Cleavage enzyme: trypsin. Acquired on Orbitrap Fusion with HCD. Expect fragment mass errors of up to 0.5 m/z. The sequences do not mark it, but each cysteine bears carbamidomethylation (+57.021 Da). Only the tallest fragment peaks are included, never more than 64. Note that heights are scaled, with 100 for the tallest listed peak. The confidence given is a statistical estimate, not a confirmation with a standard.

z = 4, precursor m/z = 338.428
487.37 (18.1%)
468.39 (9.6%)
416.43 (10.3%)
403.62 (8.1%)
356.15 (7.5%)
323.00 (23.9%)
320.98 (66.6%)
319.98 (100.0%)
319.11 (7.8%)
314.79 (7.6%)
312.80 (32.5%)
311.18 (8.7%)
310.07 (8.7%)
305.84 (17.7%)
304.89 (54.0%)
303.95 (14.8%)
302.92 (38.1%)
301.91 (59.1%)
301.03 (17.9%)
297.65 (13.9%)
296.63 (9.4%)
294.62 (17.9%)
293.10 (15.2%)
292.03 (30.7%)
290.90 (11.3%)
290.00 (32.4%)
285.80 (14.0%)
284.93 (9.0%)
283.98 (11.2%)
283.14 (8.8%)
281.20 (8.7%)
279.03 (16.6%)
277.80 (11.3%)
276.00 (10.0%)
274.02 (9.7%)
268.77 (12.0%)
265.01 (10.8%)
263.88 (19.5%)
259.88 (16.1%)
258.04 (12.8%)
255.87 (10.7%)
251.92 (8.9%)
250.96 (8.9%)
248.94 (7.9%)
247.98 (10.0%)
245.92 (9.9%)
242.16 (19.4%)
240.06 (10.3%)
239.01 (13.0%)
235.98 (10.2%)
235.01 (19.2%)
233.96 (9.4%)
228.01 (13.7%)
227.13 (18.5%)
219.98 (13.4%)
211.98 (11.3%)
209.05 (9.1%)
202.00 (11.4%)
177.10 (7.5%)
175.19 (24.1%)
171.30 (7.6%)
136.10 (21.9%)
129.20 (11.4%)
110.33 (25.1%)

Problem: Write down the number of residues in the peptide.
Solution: Residue count: 11.

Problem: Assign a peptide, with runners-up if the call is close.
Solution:
* YHPEEAHALKR, confident, 99%

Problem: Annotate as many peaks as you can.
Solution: {"y5++": 312.80, "y1+": 175.19, "y4+": 487.37, "b2+": 301.03, "b8++ or y8-H2O++": 468.39}

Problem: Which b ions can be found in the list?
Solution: b2.

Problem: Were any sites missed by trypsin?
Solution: Yes, 1; the enzyme did not cut after K10.